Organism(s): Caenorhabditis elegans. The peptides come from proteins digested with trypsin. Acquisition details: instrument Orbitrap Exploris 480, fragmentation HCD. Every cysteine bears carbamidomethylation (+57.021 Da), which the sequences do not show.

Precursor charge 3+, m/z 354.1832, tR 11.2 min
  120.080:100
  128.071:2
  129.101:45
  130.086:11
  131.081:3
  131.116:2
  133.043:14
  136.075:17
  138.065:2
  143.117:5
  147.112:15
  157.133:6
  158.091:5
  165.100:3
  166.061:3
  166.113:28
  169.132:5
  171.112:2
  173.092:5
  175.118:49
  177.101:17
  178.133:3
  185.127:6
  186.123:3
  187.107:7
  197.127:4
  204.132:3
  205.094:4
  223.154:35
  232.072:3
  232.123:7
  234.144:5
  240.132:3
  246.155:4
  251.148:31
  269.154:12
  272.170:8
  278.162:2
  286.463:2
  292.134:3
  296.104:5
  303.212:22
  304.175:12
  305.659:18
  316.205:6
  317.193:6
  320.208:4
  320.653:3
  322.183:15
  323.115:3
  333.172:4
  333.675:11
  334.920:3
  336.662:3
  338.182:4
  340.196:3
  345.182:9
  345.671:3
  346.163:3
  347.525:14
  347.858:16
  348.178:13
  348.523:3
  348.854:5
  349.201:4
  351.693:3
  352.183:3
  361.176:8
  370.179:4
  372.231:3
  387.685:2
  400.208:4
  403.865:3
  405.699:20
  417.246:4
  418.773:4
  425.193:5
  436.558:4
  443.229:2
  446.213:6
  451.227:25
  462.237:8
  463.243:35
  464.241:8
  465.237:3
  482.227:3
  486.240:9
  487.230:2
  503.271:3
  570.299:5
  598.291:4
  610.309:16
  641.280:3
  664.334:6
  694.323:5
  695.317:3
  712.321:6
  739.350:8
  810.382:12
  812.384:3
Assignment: HIAEFCKR
Conf.: 99%
Other candidates: none in contention
Modifications: only the fixed ones; Calculated monoisotopic mass: 1059.5284 Da; Intensity explained: 53%; Cleavages seen: 7 of 7; Source protein: A-to-I RNA editing regulator adr-1 (adr-1, Q9U3D6); Residues: 630-637; Organism: Caenorhabditis elegans; Observed mass: 1059.528 Da
Peak assignments:
* 175.118 = y(1) +R
* 303.212 = y(2) +K
* 463.243 = y(3) +C
* 232.123 = y(3)^2+
* 610.309 = y(4) +F
* 305.659 = y(4)^2+
* 739.350 = y(5) +E
* 370.179 = y(5)^2+
* 810.382 = y(6) +A
* 405.699 = y(6)^2+
* 462.237 = y(7)^2+ +I
* 251.148 = b(2) +HI
* 322.183 = b(3) +A
* 451.227 = b(4) +E
* 598.291 = b(5) +F
* 158.091 = y(1)-NH3
* 446.213 = y(3)-NH3
* 361.176 = y(5)-H2O^2+
* 304.175 = b(3)-H2O
* 223.154 = a(2)
* 570.299 = a(5)
* 348.178 = precursor-H2O^3+
* 157.133 = int. IA-CO
* 185.127 = int. IA
* 120.080 = immonium F
* 133.043 = immonium C(cam)